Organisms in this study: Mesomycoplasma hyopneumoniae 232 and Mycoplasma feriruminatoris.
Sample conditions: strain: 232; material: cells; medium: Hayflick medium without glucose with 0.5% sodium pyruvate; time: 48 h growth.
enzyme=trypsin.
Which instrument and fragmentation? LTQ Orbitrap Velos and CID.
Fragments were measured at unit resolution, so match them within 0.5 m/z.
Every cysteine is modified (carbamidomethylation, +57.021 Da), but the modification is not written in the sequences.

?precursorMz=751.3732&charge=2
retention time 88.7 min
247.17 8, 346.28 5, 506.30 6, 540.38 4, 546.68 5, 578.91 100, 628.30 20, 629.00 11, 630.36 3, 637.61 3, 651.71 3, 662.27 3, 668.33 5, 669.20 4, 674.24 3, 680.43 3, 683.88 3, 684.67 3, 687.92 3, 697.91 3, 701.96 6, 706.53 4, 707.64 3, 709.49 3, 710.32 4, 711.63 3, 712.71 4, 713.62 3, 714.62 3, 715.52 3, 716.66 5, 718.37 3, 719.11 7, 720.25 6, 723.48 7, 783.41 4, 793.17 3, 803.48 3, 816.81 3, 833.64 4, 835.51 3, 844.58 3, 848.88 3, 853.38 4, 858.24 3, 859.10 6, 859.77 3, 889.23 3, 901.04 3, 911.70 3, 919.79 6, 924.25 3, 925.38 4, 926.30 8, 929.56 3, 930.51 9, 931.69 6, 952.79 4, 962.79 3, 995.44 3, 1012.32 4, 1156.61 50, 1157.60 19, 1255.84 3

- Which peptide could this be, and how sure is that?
    VFVPEFDQFM(ox)VK 99%

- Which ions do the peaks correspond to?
  247.17 -> b(2); 346.28 -> b(3); 540.38 -> y(4); 578.91 -> y(9) 2+; 628.30 -> y(10) 2+; 668.33 -> y(5); 783.41 -> y(6); 930.51 -> y(7); 931.69 -> y(7) isotope; 1156.61 -> y(9); 1157.60 -> y(9) isotope

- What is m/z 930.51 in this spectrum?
  The peak at m/z 930.51 is y(7): the last 7 residues (FDQFMVK), charge 1+.

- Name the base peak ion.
  That peak, m/z 578.91, is y(9) 2+: the last 9 residues (PEFDQFMVK), charge 2+.

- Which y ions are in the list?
  y4, y5, y6, y7, y9 and y10.